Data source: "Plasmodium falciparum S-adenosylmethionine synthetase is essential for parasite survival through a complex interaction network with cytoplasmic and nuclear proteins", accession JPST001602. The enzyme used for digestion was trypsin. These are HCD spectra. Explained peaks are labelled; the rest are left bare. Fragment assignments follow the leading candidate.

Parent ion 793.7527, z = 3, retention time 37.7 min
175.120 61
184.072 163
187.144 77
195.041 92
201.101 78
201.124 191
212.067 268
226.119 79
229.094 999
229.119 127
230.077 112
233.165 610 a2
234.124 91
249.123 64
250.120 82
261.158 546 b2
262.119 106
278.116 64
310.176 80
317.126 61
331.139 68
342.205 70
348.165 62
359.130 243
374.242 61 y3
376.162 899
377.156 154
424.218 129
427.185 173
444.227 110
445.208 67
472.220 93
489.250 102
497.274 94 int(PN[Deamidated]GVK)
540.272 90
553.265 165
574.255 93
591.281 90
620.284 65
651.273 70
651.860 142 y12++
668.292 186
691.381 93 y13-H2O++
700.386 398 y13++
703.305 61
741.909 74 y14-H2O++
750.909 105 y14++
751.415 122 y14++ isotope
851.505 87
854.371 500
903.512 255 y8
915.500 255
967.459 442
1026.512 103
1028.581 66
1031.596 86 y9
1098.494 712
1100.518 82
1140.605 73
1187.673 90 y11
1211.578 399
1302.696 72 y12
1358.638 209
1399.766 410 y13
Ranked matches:
  LFEDNFLTPN[Deamidated]GVKPTMSLINK 85%
Mods: deamidation on N10 | Calculated mass: 2378.2192 Da | Precursor mass error: +7.2 ppm | Bonds covered: 8 of 20 | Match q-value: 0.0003